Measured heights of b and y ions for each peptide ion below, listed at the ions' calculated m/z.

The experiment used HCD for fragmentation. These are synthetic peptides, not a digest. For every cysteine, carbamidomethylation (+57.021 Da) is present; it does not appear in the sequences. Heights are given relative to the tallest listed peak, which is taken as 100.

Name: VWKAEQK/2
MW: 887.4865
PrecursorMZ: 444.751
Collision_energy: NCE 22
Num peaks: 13
147.113 10 y1
275.171 13 y2
286.155 40 b2
302.177 3 y5++
395.216 45 y6++
404.214 4 y3
414.250 1 b3
475.251 27 y4
485.287 1 b4
603.346 100 y5
614.330 12 b5
742.388 8 b6
789.425 21 y6

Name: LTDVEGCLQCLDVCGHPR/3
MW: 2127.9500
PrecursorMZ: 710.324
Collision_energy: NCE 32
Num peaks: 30
175.119 12 y1
215.139 66 b2
272.172 87 y2
313.645 3 y5++
330.166 100 b3
363.179 2 y6++
409.231 12 y3
420.693 2 y7++
429.234 9 b4
466.252 23 y4
477.235 3 y8++
557.250 5 y9++
558.277 4 b5
621.279 5 y10++
626.283 44 y5
677.821 14 y11++
725.351 37 y6
757.837 9 y12++
775.329 2 b7
786.347 46 y13++
840.378 48 y7
850.869 39 y14++
888.413 4 b8
900.403 14 y15++
953.462 28 y8
957.916 50 y16++
1113.493 51 y9
1241.551 26 y10
1354.635 10 y11
1571.688 3 y13

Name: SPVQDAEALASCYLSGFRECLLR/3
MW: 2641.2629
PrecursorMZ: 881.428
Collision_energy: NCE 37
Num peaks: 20
175.119 69 y1
185.092 100 b2
284.160 79 b3
288.203 7 y2
412.219 12 b4
527.246 10 b5
561.318 20 y4
690.360 8 y5
707.369 11 y11++
727.326 5 b7
787.384 8 y12++
830.900 23 y13++
866.419 46 y14++
922.961 34 y15++
958.479 63 y16++
1023.001 34 y17++
1058.519 77 y18++
1116.033 43 y19++
1180.062 31 y20++
1229.596 23 y21++

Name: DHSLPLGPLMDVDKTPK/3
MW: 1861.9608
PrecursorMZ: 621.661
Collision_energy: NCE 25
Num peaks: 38
147.113 2 y1
237.158 9 y4++
244.166 16 y2
253.093 61 b2
275.635 1 b5++
340.125 14 b3
344.205 2 y6++
345.213 7 y3
360.687 2 b7++
401.719 2 y7++
409.214 21 b8++
453.209 26 b4
465.756 8 b9++
467.239 14 y8++
473.308 10 y4
531.276 4 b10++
550.262 4 b5
572.308 28 y10++
588.335 12 y5
588.790 4 b11++
600.818 24 y11++
657.360 2 y12++
663.346 14 b6
687.404 12 y6
705.887 100 y13++
720.367 46 b7
759.885 2 b14++
762.429 26 y14++
802.430 36 y7
805.945 84 y15++
810.409 11 b15++
930.504 20 b9
933.471 33 y8
1046.555 9 y9
1143.608 2 y10
1176.572 2 b11
1200.629 7 y11
1390.667 4 b13

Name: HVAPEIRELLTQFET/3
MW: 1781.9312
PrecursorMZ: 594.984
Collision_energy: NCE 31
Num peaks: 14
120.066 29 y1
237.135 77 b2
308.172 25 b3
396.177 5 y3
523.293 26 b9++
534.267 5 b5
579.835 45 b10++
630.359 37 b11++
694.388 100 b12++
767.922 28 b13++
832.444 10 b14++
1158.663 3 b10
1259.711 3 b11
1387.769 5 b12

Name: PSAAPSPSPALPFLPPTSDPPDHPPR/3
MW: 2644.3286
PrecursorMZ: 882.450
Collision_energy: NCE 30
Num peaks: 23
175.119 4 y1
185.092 4 b2
256.129 12 b3
327.166 14 b4
369.224 14 y3
408.212 23 y7++
506.283 51 y4
511.251 6 b6
608.291 8 y11++
621.310 1 y5
656.818 94 y12++
695.336 6 b8
718.363 1 y6
815.416 100 y7
835.420 5 y15++
863.426 11 b10
976.510 35 b11
1160.092 6 y22++
1215.575 14 y11
1220.631 15 b13
1312.628 38 y12
1333.715 17 b14
1669.833 4 y15

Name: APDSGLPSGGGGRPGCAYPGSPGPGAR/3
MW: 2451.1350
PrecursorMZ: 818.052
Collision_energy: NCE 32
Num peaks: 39
169.097 2 b2
175.119 2 y1
246.156 1 y2
284.124 4 b3
321.172 1 y7++
371.156 1 b4
398.209 1 y9++
400.230 1 y4
428.178 5 b5
457.252 1 y5
541.262 7 b6
554.305 2 y6
632.307 1 b15++
638.314 1 b7
641.337 1 y7
672.312 1 y14++
698.358 1 y8
725.346 1 b8
750.362 1 y15++
778.873 1 y16++
795.411 6 y9
807.384 1 y17++
829.373 1 b18++
835.894 2 y18++
864.405 5 y19++
877.899 1 b19++
907.921 7 y20++
956.448 100 y21++
958.474 1 y10
1012.990 4 y22++
1029.511 1 y11
1041.500 6 y23++
1075.490 1 b24++
1085.016 5 y24++
1142.530 5 y25++
1189.542 1 y12
1191.056 1 y26++
1246.563 1 y13
1343.616 3 y14

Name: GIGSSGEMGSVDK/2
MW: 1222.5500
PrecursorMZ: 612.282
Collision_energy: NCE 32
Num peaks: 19
147.113 6 y1
171.113 33 b2
228.134 13 b3
262.140 13 y2
315.166 6 b4
361.208 7 y3
402.198 1 b5
448.240 7 y4
455.203 4 y9++
498.719 1 y10++
505.262 23 y5
527.229 1 y11++
583.772 1 y12++
636.302 28 y6
765.345 9 y7
822.366 38 y8
909.398 44 y9
996.430 17 y10
1053.452 100 y11

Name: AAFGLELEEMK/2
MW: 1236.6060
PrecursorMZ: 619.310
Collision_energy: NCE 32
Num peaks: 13
143.081 26 b2
147.113 46 y1
278.153 15 y2
290.150 8 b3
347.171 14 b4
407.196 19 y3
536.238 19 y4
548.273 8 y9++
649.323 37 y5
778.365 61 y6
891.449 39 y7
948.471 100 y8
1095.539 27 y9

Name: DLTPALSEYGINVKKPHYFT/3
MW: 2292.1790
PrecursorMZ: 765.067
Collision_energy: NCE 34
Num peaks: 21
120.066 3 y1
229.118 100 b2
267.134 7 y2
330.166 42 b3
430.197 3 y3
498.256 14 b5
567.256 4 y4
652.362 6 y11++
664.309 43 y5
733.893 13 y12++
792.404 18 y6
798.414 8 y13++
841.930 33 y14++
898.473 26 y15++
920.499 15 y7
933.991 18 y16++
982.517 43 y17++
1019.567 9 y8
1133.610 11 y9
1303.716 6 y11
1466.779 3 y12

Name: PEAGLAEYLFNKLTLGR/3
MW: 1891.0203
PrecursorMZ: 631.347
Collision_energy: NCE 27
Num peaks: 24
175.119 6 y1
227.103 43 b2
232.140 4 y2
298.140 13 b3
355.161 4 b4
401.251 5 y7++
446.272 12 y4
468.245 7 b5
474.785 7 y8++
539.282 5 b6
559.356 15 y5
612.859 7 y10++
668.325 5 b7
677.380 6 y11++
712.898 24 y12++
769.440 10 y13++
797.951 21 y14++
801.494 9 y7
831.388 10 b8
833.470 100 y15++
897.991 50 y16++
944.472 5 b9
948.562 10 y8
1061.647 5 y9